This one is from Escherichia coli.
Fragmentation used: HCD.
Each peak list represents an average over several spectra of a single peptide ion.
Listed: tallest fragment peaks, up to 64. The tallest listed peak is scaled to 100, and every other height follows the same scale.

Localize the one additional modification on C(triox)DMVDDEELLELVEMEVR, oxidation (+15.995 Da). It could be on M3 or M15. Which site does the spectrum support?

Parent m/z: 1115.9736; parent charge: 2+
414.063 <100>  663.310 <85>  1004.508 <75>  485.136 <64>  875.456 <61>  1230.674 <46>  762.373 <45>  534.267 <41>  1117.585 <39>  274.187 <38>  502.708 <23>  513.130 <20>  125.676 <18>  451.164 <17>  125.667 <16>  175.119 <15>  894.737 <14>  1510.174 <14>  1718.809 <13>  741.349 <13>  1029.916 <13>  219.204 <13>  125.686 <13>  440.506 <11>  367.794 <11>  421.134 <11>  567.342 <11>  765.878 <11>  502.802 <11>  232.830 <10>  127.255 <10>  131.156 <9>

Supporting ion data: b3 at 414.063, y5 at 663.310 and y8 at 1004.508. Fit: M3, not M15. Position of the modification: M3. Written out: C(triox)DM(ox)VDDEELLELVEMEVR.

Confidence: 99%
Fragment ions:
175.12	y1 +R
274.19	y2 +V
534.27	y4 +ME
663.31	y5 +E
762.37	y6 +V
875.46	y7 +L
1004.51	y8 +E
1117.59	y9 +L
1230.67	y10 +L
1718.81	y14
414.06	b3 +C(triox)DM(ox)
513.13	b4 +V
485.14	a4